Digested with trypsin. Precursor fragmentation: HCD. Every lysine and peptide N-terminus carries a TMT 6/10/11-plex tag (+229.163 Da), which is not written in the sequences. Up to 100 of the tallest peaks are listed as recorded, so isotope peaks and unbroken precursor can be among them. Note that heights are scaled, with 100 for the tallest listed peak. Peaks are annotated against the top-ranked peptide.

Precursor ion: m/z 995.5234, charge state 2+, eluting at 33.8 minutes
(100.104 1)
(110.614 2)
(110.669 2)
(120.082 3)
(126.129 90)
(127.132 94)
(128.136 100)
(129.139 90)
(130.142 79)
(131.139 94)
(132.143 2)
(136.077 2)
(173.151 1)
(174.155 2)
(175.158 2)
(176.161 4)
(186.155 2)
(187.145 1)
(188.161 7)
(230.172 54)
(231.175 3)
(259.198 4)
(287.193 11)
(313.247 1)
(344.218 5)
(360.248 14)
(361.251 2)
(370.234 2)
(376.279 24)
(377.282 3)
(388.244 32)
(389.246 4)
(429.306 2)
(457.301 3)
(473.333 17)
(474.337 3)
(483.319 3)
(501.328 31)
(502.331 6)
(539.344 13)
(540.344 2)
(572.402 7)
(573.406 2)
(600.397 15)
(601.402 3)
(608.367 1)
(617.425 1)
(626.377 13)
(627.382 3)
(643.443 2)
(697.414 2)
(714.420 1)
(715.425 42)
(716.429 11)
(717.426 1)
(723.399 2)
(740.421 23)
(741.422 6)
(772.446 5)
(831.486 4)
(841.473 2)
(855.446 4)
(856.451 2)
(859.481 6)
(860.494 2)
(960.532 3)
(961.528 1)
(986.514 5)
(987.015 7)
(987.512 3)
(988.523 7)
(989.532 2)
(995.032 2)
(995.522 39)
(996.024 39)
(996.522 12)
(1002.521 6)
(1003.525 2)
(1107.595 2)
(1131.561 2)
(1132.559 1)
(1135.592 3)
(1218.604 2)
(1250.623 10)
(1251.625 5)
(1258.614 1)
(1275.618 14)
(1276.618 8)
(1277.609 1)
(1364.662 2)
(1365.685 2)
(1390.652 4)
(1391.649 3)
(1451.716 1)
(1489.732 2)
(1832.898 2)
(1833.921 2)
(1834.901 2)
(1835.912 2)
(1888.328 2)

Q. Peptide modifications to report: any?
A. No.

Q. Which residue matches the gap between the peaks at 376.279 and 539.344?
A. They sit 163.065 apart, and that matches tyrosine (Y) (residue mass 163.063).

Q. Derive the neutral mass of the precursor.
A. Multiplying (m/z − 1.00728) by 2 gives a neutral mass of 1989.032 Da.

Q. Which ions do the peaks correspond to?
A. 376.28 -> y1, 539.34 -> y2, 626.38 -> y3, 740.42 -> y4, 855.45 -> y5, 1002.52 -> y6, 1131.56 -> y7, 1218.60 -> y8, 1275.62 -> y9, 1390.65 -> y10, 287.19 -> b1, 388.24 -> b2, 501.33 -> b3, 600.40 -> b4, 715.43 -> b5, 772.45 -> b6, 859.48 -> b7, 988.52 -> b8, 1135.59 -> b9, 1250.62 -> b10, 1364.66 -> b11, 608.37 -> y3-H2O, 723.40 -> y4-NH3, 370.23 -> b2-H2O, 483.32 -> b3-H2O, 697.41 -> b5-H2O, 841.47 -> b7-H2O, 259.20 -> a1, 360.25 -> a2, 473.33 -> a3, 572.40 -> a4, 831.49 -> a7, 960.53 -> a8, 1107.60 -> a9, 986.51 -> prec-H2O++, 995.52 -> prec++, 120.08 -> immonium F, 136.08 -> immonium Y, 230.17 -> tag ion, 126.13 -> reporter, 127.13 -> reporter, 128.14 -> reporter, 129.14 -> reporter, 130.14 -> reporter, 131.14 -> reporter, 132.14 -> reporter isotope, 231.18 -> tag ion isotope, 361.25 -> a2 isotope, 377.28 -> y1 isotope, 389.25 -> b2 isotope, 474.34 -> a3 isotope, 502.33 -> b3 isotope, 540.34 -> y2 isotope, 573.41 -> a4 isotope, 601.40 -> b4 isotope, 627.38 -> y3 isotope, 716.43 -> b5 isotope, 717.43 -> b5 2nd isotope, 741.42 -> y4 isotope, 856.45 -> y5 isotope, 961.53 -> a8 isotope, 987.02 -> prec-H2O++ isotope, 987.51 -> prec-H2O++ 2nd isotope, 989.53 -> b8 isotope, 996.02 -> prec++ isotope, 996.52 -> prec++ 2nd isotope, 1003.53 -> y6 isotope, 1132.56 -> y7 isotope, 1251.63 -> b10 isotope, 1276.62 -> y9 isotope, 1391.65 -> y10 isotope

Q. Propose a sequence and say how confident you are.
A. GTLVDGSEFDNSYK [0.99]

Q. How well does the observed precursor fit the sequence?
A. From the calculated m/z, 995.5121, an error of +11.3 ppm follows.

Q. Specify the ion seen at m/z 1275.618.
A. m/z 1275.618 is labelled y9, which refers to the last 9 residues (GSEFDNSYK), charge 1+.

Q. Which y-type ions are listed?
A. y1, y2, y3, y4, y5, y6, y7, y8, y9 and y10.